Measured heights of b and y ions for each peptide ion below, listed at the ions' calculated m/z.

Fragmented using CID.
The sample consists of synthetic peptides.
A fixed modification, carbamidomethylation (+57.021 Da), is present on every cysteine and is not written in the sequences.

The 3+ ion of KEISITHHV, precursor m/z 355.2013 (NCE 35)
118.086	79	y1
128.076	1	y2 2+
196.606	63	y3 2+
247.130	640	y4 2+
255.145	258	y2
258.145	29	b2
286.176	6	b5 2+
303.672	107	y5 2+
336.700	139	b6 2+
347.188	53	y6 2+
371.229	53	b3
392.204	454	y3
403.730	167	y7 2+
405.229	28	b7 2+
458.261	537	b4
468.251	402	y8 2+
473.759	616	b8 2+
493.252	999	y4
571.345	320	b5
606.336	48	y5
672.393	14	b6
693.368	70	y6
809.452	13	b7

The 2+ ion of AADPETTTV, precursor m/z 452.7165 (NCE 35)
143.081	9	b2
219.134	38	y2
258.108	78	b3
320.182	95	y3
355.161	320	b4
421.229	257	y4
484.204	102	b5
550.272	83	y5
585.251	148	b6
647.325	123	y6
686.299	48	b7
762.352	12	y7
787.347	999	b8

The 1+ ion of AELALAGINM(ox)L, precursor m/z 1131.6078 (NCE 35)
385.208	16	b4
393.180	173	y3
498.292	48	b5
506.264	91	y4
563.286	874	y5
569.329	150	b6
626.351	434	b7
634.323	821	y6
739.435	834	b8
747.407	519	y7
818.444	243	y8
853.478	287	b9
931.528	171	y9
1000.513	999	b10
1060.571	12	y10

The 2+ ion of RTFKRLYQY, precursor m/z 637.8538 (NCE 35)
182.081	6	y1
258.156	19	b2
267.163	7	b4 2+
310.140	36	y2
345.214	58	b5 2+
401.756	45	b6 2+
405.224	57	b3
435.745	14	y6 2+
473.203	70	y3
483.288	217	b7 2+
509.279	82	y7 2+
533.319	142	b4
547.317	999	b8 2+
559.803	71	y8 2+
586.287	39	y4
689.421	39	b5
742.388	83	y5
802.505	11	b6
870.483	43	y6
965.568	2	b7
1017.552	105	y7
1093.626	16	b8
1118.599	214	y8

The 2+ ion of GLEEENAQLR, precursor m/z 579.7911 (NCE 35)
171.113	93	b2
175.119	179	y1
288.203	725	y2
300.155	167	b3
301.174	18	y5 2+
416.262	836	y3
429.198	232	b4
430.217	48	y7 2+
487.299	625	y4
494.738	864	y8 2+
551.280	75	y9 2+
558.241	343	b5
601.342	886	y5
672.284	171	b6
730.384	803	y6
743.321	286	b7
859.427	999	y7
871.379	291	b8
984.463	368	b9
988.469	340	y8

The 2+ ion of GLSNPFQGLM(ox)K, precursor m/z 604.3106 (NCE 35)
171.113	8	b2
258.145	21	b3
294.148	31	y2
370.194	3	y6 2+
372.188	124	b4
407.232	14	y3
418.720	160	y7 2+
464.254	144	y4
469.241	6	b5
475.742	57	y8 2+
519.258	162	y9 2+
575.800	182	y10 2+
592.312	52	y5
616.309	11	b6
739.381	34	y6
744.367	39	b7
801.389	5	b8
836.433	999	y7
914.473	16	b9
950.476	54	y8
1037.508	50	y9
1061.508	33	b10

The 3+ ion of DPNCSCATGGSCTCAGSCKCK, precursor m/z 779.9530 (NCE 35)
218.123	2	y3 2+
298.138	2	y4 2+
307.143	28	y2
327.130	37	b3
370.165	17	y6 2+
405.683	11	y7 2+
435.238	16	y3
485.699	17	y8 2+
487.161	80	b4
536.223	27	y9 2+
574.193	44	b5
595.269	39	y4
616.238	39	y10 2+
659.754	20	y11 2+
682.301	63	y5
688.265	108	y12 2+
716.775	391	y13 2+
734.223	154	b6
739.323	101	y6
767.299	314	y14 2+
802.818	229	y15 2+
805.260	41	b7
810.360	50	y7
882.833	508	y16 2+
906.308	43	b8
926.349	999	y17 2+
963.329	18	b9
970.390	52	y8
1016.358	8	b19 2+
1020.351	9	b10
1063.386	324	y19 2+
1071.438	24	y9
1096.373	35	b20 2+
1107.383	25	b11
1111.912	13	y20 2+
1231.469	9	y10
1267.414	2	b12
1318.501	4	y11
1368.461	5	b13
1375.522	2	y12
1432.544	9	y13
1604.628	2	y15
1656.551	2	b16

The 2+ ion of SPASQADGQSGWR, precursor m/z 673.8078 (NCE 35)
185.092	1	b2
256.129	159	b3
343.161	102	b4
361.198	69	y2
403.183	7	y7 2+
418.220	210	y3
471.220	175	b5
502.731	30	y9 2+
505.252	387	y4
542.257	167	b6
546.247	46	y10 2+
581.765	52	y11 2+
630.292	290	y12 2+
633.310	88	y5
657.284	310	b7
690.332	619	y6
714.305	21	b8
805.359	746	y7
842.364	124	b9
876.396	999	y8
929.396	56	b10
986.417	54	b11
1004.454	338	y9
1091.486	452	y10
1162.524	159	y11
1172.497	53	b12
1259.576	2	y12

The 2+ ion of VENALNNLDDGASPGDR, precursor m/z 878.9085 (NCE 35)
290.146	4	y2
343.161	11	b3
347.167	4	y3
387.672	21	y8 2+
414.198	8	b4
444.220	14	y4
445.186	7	y9 2+
527.282	26	b5
602.289	6	y6
641.325	983	b6
659.311	88	y7
672.313	12	y13 2+
755.368	17	b7
764.853	22	y15 2+
774.338	197	y8
829.374	16	y16 2+
868.452	7	b8
983.479	18	b9
1002.449	486	y10
1098.506	190	b10
1116.492	999	y11
1155.528	6	b11
1226.565	1	b12
1230.535	2	y12
1343.619	14	y13
1410.650	4	b14
1414.656	1	y14
1467.671	1	b15
1582.698	45	b16